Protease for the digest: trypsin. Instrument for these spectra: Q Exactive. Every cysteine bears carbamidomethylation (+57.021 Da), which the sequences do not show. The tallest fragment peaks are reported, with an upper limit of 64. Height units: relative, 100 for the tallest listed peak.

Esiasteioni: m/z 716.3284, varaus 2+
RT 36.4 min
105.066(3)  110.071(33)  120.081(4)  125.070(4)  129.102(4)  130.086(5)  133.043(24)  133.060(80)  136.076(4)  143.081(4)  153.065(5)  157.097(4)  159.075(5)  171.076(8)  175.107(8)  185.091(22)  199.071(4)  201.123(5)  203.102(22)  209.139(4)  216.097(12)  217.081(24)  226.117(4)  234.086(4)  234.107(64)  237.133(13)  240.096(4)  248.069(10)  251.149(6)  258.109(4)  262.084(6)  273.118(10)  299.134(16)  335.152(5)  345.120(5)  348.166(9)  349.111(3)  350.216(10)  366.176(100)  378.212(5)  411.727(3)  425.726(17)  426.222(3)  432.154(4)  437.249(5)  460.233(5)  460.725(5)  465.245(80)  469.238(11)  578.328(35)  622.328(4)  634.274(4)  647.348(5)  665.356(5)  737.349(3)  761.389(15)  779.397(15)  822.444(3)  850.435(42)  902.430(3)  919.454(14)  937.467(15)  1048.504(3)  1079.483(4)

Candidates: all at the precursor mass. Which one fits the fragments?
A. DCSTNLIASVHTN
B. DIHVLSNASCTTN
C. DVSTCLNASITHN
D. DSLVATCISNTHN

Choice B, DIHVLSNASCTTN. Matched b and y ions per candidate: 2 for A, 12 for B, 1 for C and 1 for D.

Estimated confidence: very high, 99%
Labelled peaks:
- 110.071: H immonium
- 133.043: C(cam) immonium
- 133.060: y1
- 159.075: internal-AS
- 175.107: internal-TT-CO
- 185.091: internal-TT-H2O
- 201.123: a2
- 203.102: internal-TT
- 209.139: internal-HV-CO
- 216.097: y2-H2O
- 217.081: y2-NH3
- 234.107: y2
- 237.133: internal-HV
- 248.069: internal-SC
- 251.149: internal-IH
- 262.084: internal-CT
- 273.118: internal-SNA
- 335.152: y3
- 348.166: b3-H2O
- 350.216: internal-IHV
- 366.176: b3
- 425.726: b8(2+)
- 437.249: a4
- 460.233: b9-H2O(2+)
- 460.725: b9-NH3(2+)
- 465.245: b4
- 469.238: b9(2+)
- 578.328: b5
- 647.348: b6-H2O
- 665.356: b6
- 761.389: b7-H2O
- 779.397: b7
- 822.444: a8
- 850.435: b8
- 919.454: b9-H2O
- 937.467: b9
- 1079.483: b10-H2O